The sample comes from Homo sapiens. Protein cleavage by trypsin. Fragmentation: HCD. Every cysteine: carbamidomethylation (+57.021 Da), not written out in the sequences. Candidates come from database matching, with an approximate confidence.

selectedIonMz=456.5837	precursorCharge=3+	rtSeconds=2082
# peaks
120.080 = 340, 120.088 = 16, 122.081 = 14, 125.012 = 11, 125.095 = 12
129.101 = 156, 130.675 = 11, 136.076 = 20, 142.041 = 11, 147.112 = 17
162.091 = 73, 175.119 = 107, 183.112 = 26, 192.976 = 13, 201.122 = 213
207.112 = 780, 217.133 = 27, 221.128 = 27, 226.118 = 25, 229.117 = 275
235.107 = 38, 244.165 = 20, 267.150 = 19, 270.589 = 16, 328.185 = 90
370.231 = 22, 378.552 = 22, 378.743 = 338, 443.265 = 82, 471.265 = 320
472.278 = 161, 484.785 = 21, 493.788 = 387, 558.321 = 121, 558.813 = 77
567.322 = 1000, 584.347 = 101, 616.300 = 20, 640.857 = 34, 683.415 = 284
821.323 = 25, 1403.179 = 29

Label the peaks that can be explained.
- F immonium, 120.080
- y(1), 175.119
- internal IS-H2O, 183.112
- internal IS, 201.122
- a(2), 207.112
- b(2), 235.107
- y(6)-NH3(2+), 370.231
- y(9)(3+), 378.552
- y(6)(2+), 378.743
- y(7)(2+), 443.265
- y(8)-H2O(2+), 484.785
- y(8)(2+), 493.788
- y(9)-H2O(2+), 558.321
- y(9)-NH3(2+), 558.813
- y(9)(2+), 567.322
- y(10)(2+), 640.857

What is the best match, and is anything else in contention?
SFFTEKRPISR - very strong, 99%